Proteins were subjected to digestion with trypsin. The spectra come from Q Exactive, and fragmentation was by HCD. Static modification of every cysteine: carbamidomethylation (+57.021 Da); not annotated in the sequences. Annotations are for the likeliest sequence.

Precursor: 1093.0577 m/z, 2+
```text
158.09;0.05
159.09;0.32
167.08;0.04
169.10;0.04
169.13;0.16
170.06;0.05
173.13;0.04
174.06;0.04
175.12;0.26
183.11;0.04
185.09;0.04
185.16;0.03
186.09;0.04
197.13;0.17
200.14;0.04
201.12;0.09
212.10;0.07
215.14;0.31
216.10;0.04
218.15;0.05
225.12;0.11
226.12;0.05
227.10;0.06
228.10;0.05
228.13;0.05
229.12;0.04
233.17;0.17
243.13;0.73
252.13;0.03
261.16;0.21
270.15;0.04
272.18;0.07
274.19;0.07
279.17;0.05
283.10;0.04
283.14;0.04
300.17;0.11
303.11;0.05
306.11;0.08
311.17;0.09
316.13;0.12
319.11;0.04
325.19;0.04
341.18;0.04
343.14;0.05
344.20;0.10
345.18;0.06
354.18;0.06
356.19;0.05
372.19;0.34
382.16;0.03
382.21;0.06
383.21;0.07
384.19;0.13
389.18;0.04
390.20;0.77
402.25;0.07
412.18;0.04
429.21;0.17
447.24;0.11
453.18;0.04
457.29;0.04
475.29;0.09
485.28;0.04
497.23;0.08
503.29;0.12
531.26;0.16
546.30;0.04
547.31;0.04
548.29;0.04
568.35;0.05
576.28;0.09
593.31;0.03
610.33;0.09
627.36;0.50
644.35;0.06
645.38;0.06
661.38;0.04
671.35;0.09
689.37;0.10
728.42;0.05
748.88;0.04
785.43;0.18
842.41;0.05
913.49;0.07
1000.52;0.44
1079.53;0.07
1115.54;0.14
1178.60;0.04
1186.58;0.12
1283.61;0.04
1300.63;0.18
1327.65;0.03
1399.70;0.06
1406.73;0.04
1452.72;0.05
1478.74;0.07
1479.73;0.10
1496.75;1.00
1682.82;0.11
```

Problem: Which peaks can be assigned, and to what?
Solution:
175.12  y1 +R
274.19  y2 +V
402.25  y3 +Q
627.36  y5 +PQ
785.43  y7 +GT
913.49  y8 +Q
1000.52  y9 +S
1115.54  y10 +D
1186.58  y11 +A
1300.63  y12 +N
1399.70  y13 +V
1496.75  y14 +P
748.88  y14++
1682.82  y15 +W
243.13  b2 +EL
390.20  b3 +F
503.29  b4 +L
689.37  b5 +W
158.09  y1-NH3
610.33  y5-NH3
1283.61  y12-NH3
1478.74  y14-H2O
1479.73  y14-NH3
225.12  b2-H2O
372.19  b3-H2O
485.28  b4-H2O
671.35  b5-H2O
215.14  a2
475.29  a4
169.13  PV-CO internal
186.09  NA internal
197.13  PV internal
200.14  QV-CO internal
216.10  SQ internal
226.12  PQ internal
228.13  QV internal
233.17  LF-CO internal
261.16  LF internal
272.18  LW-CO internal
300.17  LW internal
311.17  PVN internal
354.18  PQQ internal
356.19  QQV internal
383.21  WPV internal
384.19  QGTP internal
497.23  PVNAD internal
159.09  immonium W

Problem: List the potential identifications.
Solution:
1) ELFLWPVNADSQGTPQQVR (prob. 99%)

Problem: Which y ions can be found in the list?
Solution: y1, y2, y3, y5, y7, y8, y9, y10, y11, y12, y13, y14 and y15.